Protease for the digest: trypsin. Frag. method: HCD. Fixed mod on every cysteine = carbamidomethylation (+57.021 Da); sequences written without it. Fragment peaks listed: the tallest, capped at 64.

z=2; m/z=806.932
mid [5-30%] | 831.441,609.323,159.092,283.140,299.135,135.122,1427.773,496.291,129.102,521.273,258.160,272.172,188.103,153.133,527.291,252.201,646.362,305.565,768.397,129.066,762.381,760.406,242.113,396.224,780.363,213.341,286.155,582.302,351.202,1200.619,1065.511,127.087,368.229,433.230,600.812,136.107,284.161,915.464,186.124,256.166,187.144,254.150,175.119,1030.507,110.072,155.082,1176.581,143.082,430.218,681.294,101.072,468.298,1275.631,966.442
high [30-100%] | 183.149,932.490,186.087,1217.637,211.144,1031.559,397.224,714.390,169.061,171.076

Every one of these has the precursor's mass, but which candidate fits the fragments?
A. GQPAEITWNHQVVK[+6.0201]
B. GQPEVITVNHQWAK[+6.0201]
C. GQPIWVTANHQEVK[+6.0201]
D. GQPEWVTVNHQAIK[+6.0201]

C - GQPIWVTANHQEVK[+6.0201].

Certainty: 99%
Labelled peaks:
183.15 → PI-CO internal
932.49 → y8
186.09 → b2
1217.64 → y10
211.14 → PI internal
1031.56 → y9
397.22 → PIW internal
714.39 → y12 2+
169.06 → b2-NH3
831.44 → y7
609.32 → y10 2+
159.09 → immonium W
283.14 → b3
135.12 → y1-H2O
1427.77 → y12
496.29 → PIWV internal
258.16 → WV-CO internal
153.13 → y1
252.20 → y2
646.36 → y5
760.41 → y6
396.22 → b4
286.16 → WV internal
582.30 → b5
1200.62 → y10-NH3
368.23 → a4
600.81 → y10-NH3 2+
136.11 → y1-NH3
915.46 → y8-NH3
110.07 → immonium H
101.07 → immonium Q